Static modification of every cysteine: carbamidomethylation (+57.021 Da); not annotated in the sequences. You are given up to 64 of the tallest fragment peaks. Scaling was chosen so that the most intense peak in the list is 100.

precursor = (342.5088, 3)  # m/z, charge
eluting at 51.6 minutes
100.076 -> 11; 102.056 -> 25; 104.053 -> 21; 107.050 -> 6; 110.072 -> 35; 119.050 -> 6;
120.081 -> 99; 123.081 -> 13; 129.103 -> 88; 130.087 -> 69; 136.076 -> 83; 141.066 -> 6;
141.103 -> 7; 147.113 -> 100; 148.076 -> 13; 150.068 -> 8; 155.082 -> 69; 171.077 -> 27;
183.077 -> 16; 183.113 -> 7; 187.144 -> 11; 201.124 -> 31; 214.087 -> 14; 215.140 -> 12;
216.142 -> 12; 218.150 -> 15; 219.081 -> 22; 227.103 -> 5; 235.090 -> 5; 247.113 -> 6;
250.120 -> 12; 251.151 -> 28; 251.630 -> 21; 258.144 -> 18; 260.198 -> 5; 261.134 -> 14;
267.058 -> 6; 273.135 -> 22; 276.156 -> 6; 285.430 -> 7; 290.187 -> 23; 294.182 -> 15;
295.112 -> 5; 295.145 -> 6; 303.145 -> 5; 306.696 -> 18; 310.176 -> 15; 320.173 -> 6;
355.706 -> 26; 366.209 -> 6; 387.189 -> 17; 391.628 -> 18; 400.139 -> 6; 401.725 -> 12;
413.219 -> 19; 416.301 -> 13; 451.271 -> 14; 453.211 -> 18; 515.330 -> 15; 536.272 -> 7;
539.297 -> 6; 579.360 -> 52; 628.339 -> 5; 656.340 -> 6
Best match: EADMYRIK [99%]
Modified residues: none
Precursor mass error: +3.3 ppm
Bond coverage: 6 of 7
Species: Homo sapiens
Residues whose order the peaks leave open: E1-A2
Fragment assignments:
102.056: a1
104.053: M immonium
129.103: y1-18
130.087: y1-17
136.076: Y immonium
147.113: y1
183.077: b2-18
260.198: y2
290.187: y4^2
355.706: y5^2
413.219: y6^2
416.301: y3
579.360: y4

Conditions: Sample: Homo sapiens. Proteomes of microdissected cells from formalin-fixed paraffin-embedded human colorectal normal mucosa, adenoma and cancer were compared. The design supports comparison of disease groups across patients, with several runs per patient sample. Sample conditions: material: colorectal tissue, microdissected cells (FFPE); clinical group: adenoma. Protein cleavage by trypsin. The experiment used HCD for fragmentation.